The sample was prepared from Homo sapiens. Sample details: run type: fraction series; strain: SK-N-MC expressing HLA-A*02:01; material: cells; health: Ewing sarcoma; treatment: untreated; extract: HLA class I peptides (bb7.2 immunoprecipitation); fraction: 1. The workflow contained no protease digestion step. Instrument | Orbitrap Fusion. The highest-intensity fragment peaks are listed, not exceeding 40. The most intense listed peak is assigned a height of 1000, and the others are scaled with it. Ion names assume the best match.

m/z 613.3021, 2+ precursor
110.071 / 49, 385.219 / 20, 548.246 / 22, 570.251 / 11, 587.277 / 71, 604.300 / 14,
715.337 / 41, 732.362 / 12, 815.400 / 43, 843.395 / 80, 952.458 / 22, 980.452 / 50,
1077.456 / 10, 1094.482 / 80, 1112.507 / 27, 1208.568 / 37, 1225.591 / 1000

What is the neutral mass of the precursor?
It comes to 1224.590 Da, via (m/z − 1.00728) × 2.

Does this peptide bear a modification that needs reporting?
Modifications to report: none.

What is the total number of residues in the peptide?
Residue count: 10.

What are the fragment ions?
b3+ +RLD 385.219
b5+ +SD 587.277
b6+ +Q 715.337
b7+ +Q 843.395
b8+ +H 980.452
b5-NH3+ 570.251
a7+ 815.400
a8+ 952.458
p+ 1225.591
immonium H 110.071

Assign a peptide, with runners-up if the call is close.
RLDSDQQHNL, probability 0.99